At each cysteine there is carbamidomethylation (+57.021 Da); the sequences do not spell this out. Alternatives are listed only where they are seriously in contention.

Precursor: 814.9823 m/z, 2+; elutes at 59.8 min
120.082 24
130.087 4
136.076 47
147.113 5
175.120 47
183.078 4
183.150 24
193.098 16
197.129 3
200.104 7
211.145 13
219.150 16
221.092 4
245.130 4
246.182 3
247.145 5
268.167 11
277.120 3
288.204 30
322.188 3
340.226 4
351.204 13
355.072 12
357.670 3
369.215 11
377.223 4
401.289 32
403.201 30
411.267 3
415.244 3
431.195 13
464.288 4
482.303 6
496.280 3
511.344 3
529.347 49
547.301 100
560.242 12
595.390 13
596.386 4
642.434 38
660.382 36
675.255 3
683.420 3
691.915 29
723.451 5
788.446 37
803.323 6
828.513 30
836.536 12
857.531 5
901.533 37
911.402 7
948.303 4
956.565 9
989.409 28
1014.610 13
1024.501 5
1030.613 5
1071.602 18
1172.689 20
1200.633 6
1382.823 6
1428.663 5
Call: FVPLGTLLQLPQFR
Estimated confidence: 0.99
Calculated mass: 1627.9450 Da; Cleavages seen: 9 of 13; Protein's organism: Homo sapiens; Neutral mass: 1627.950 Da
Explained peaks:
120.082 Imm-F
175.120 y1
219.150 a2
247.145 b2
268.167 int. PLG
322.188 y2
369.215 int. PLGT
482.303 int. PLGTL
547.301 y4
660.382 y5
691.915 y12^2
788.446 y6
901.533 y7
1014.610 y8
1172.689 y10
1382.823 y12

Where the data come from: Source species: Homo sapiens. The data were collected using HCD fragmentation.